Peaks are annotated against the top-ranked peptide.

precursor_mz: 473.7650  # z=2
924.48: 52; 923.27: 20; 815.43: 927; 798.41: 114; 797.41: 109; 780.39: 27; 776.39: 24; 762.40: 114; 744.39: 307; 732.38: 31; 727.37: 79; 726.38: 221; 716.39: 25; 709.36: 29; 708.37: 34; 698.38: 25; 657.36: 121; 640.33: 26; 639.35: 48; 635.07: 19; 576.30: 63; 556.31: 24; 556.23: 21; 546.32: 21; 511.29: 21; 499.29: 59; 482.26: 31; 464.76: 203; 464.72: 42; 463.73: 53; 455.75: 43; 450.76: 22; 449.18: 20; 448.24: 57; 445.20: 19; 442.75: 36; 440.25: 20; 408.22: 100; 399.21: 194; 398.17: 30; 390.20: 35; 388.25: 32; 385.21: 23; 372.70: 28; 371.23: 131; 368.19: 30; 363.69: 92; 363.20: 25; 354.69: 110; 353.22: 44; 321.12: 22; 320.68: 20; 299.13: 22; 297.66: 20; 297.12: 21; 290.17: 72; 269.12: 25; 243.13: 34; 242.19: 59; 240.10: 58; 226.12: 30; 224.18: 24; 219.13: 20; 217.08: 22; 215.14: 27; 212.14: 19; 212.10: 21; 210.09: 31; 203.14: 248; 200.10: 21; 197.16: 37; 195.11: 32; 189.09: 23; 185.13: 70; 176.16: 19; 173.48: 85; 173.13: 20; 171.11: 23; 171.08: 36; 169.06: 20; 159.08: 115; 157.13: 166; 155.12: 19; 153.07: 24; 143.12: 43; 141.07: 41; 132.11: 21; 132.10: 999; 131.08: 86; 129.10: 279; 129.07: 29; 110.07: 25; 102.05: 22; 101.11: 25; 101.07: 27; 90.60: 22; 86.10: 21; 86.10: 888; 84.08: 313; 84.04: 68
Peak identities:
132.10	y1
203.14	y2
290.17	y3
448.24	y5
576.30	y6
242.19	b2
371.23	b3
499.29	b4
556.31	b5
657.36	b6
744.39	b7
372.70	b7^2
815.43	b8
408.22	b8^2
185.13	y2-H2O
224.18	b2-H2O
353.22	b3-H2O
482.26	b4-NH3
639.35	b6-H2O
640.33	b6-NH3
726.38	b7-H2O
363.69	b7-H2O^2
797.41	b8-H2O
798.41	b8-NH3
399.21	b8-H2O^2
101.11	a1
716.39	a7
464.76	prec-H2O^2
131.08	internal-GT-CO
141.07	internal-GT-H2O
159.08	internal-GT
171.08	internal-TS-H2O
189.09	internal-TS
215.14	internal-LE-CO
243.13	internal-LE
84.04	imm E-H2O
84.08	imm K-NH3
86.10	imm L/I
101.07	imm Q
102.05	imm E
Ranking:
- KLEQGTSAL (prob. 0.99)
Modifications: none
Formula: C40H71N11O15
Mass error: +2.5 ppm
Backbone bonds with an ion: 7 of 8
Source protein: MAP7 domain-containing protein 3 (MAP7D3, Q8IWC1)
Residues: 188-196
Organism: Homo sapiens
Measured neutral mass: 945.515 Da

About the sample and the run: The sample was prepared from Homo sapiens. Experimental condition: run type: fraction series; strain: SK-N-MC expressing HLA-A*02:01; material: cells; health: Ewing sarcoma; treatment: interferon gamma; dose: 100 IU/mL; time: 24 h; extract: HLA class I peptides (bb7.2 immunoprecipitation); fraction: 2. The peptides went into the measurement without being digested by a protease. Setup: Orbitrap Fusion, HCD.